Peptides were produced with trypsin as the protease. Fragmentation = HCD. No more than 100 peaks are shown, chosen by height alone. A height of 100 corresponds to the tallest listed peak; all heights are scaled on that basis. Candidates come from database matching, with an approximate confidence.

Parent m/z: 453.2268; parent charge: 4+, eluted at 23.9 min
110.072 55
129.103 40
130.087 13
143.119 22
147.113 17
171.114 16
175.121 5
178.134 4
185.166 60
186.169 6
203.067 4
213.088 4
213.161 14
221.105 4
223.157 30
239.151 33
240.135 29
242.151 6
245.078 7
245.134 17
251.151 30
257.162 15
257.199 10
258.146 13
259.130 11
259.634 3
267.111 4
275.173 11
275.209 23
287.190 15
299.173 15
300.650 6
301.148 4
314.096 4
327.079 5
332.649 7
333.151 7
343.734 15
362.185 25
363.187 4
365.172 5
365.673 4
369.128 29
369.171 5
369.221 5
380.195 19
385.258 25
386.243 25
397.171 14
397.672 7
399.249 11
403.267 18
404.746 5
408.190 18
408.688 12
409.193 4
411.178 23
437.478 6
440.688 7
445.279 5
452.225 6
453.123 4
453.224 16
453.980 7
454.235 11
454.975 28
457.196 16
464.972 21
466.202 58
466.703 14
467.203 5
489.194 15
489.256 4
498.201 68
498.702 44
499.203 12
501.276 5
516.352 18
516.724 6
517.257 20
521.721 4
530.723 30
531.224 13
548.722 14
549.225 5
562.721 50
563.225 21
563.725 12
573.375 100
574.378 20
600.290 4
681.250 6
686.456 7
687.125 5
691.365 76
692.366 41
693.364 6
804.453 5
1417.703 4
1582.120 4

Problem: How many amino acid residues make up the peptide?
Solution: 15 residues in total.

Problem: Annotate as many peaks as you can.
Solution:
- 147.113: y(1) +K
- 275.209: y(2) +K
- 403.267: y(3) +Q
- 516.352: y(4) +L
- 573.375: y(5) +G
- 287.190: y(5) 2+
- 686.456: y(6) +L
- 343.734: y(6) 2+
- 251.151: b(2) +HI
- 380.195: b(3) +E
- 517.257: b(4) +H
- 259.130: b(4) 2+
- 332.649: b(5) 2+ +M[Oxidation]
- 397.171: b(6) 2+ +E
- 440.688: b(7) 2+ +S
- 498.201: b(8) 2+ +D
- 562.721: b(9) 2+ +E
- 129.103: y(1)-H2O
- 130.087: y(1)-NH3
- 257.199: y(2)-H2O
- 385.258: y(3)-H2O
- 386.243: y(3)-NH3
- 399.249: y(7)-H2O 2+
- 362.185: b(3)-H2O
- 600.290: b(5)-CH4SO
- 489.194: b(8)-H2O 2+
- 223.157: a(2)
- 489.256: a(4)
- 453.224: precursor 4+
- 143.119: internal LG-CO
- 171.114: internal LG
- 203.067: internal SD
- 242.151: internal LQ
- 245.078: internal DE
- 257.162: internal QK
- 267.111: internal EH
- 299.173: internal GLQ
- 110.072: imm(H)
- 259.634: b(4) 2+ 13C
- 363.187: b(3)-H2O 13C
- 397.672: b(6) 2+ 13C
- 498.702: b(8) 2+ 13C
- 499.203: b(8) 2+ 13C2
- 563.225: b(9) 2+ 13C
- 563.725: b(9) 2+ 13C2
- 574.378: y(5) 13C

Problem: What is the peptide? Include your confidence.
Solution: HIEHM[Oxidation]ESDELGLQKK
Reliability: confident, 99%
Could also be: none found

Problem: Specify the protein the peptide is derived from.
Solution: E3 ubiquitin-protein ligase BRE1B (RNF40, O75150), residues 426 to 440.